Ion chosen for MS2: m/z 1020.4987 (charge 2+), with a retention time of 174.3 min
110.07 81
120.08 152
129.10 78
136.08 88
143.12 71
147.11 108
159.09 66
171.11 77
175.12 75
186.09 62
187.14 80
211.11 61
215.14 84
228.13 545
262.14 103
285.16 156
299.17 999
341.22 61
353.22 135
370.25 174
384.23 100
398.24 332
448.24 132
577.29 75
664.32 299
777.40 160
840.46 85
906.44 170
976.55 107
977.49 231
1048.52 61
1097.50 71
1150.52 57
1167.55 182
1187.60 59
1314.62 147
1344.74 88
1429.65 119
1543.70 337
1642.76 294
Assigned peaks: 120.08 -> Imm-F, 129.10 -> y1-18, 143.12 -> int AV-28, 147.11 -> y1, 159.09 -> Imm-W, 171.11 -> int AV, 186.09 -> int NA, 211.11 -> b2-17, 228.13 -> b2, 262.14 -> y2, 285.16 -> int NAV, 299.17 -> b3, 370.25 -> a4, 384.23 -> int NAVV, 398.24 -> b4, 448.24 -> y4, 577.29 -> y5, 664.32 -> y6, 777.40 -> y7, 906.44 -> y8, 977.49 -> y9, 1150.52 -> y10-17, 1167.55 -> y10, 1314.62 -> y11, 1429.65 -> y12, 1543.70 -> y13, 1642.76 -> y14
ID: LNAVVNDFW[+3.9949]AEISESVDK (90%)
Mods: oxidation to kynurenine on W9
Chemical formula: C90H138N22O32
Theoretical neutral mass: 2038.9848 Da
Mass error: -0.9 ppm
Matched intensity: 83%
Precursor neutral mass: 2038.983 Da
Order not fixed by the main ion series: L1-N2, S15-V16

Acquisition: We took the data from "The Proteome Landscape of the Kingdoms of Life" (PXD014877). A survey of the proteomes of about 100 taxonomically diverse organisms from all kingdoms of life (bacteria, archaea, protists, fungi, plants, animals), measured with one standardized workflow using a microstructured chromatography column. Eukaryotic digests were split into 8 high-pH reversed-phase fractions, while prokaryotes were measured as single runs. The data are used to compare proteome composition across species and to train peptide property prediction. Protease for the digest: trypsin. Setup: Q Exactive, HCD.